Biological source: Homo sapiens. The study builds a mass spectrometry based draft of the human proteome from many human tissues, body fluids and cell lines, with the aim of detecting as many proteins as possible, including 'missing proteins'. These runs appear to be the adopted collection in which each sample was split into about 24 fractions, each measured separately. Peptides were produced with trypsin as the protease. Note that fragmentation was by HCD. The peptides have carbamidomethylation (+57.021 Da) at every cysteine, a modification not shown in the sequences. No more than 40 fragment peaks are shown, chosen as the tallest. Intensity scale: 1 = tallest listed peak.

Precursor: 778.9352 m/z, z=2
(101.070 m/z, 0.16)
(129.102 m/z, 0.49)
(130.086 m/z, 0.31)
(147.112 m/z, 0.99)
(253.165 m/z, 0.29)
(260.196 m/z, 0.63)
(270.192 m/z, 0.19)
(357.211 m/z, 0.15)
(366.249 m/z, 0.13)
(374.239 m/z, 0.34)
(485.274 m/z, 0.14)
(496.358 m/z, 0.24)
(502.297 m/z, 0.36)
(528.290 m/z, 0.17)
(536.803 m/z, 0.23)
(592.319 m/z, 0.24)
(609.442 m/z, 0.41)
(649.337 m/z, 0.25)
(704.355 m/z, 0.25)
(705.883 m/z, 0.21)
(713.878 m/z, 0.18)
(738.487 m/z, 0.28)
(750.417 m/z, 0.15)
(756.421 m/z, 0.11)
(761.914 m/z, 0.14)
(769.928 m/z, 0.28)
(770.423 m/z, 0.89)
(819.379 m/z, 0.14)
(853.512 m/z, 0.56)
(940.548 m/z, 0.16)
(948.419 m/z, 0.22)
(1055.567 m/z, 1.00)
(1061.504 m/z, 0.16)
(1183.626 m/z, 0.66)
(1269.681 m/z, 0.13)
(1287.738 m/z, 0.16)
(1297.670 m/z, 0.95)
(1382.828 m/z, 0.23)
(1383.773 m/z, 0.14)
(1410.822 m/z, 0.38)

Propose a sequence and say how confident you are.
LRILIEDSDQNLK
Conf.: very strong

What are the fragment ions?
- 101.070: immonium Q
- 129.102: y_1-H2O
- 130.086: y_1-NH3
- 147.112: y_1
- 253.165: b_2-NH3
- 260.196: y_2
- 270.192: b_2
- 357.211: y_3-NH3
- 366.249: b_3-NH3
- 374.239: y_3
- 485.274: y_4-NH3
- 496.358: b_4
- 502.297: y_4
- 528.290: b_9²⁺
- 592.319: b_10²⁺
- 609.442: b_5
- 649.337: b_11²⁺
- 704.355: y_6
- 705.883: b_12²⁺
- 713.878: y_12-NH3²⁺
- 738.487: b_6
- 769.928: precursor-H2O²⁺
- 770.423: precursor-NH3²⁺
- 819.379: y_7
- 853.512: b_7
- 940.548: b_8
- 948.419: y_8
- 1055.567: b_9
- 1061.504: y_9
- 1183.626: b_10
- 1269.681: a_11
- 1297.670: b_11

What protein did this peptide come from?
AP-3 complex subunit delta-1 (AP3D1, O14617), residues 308 to 320.

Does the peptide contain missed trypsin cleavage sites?
No cut occurred after R2, so the count is 1.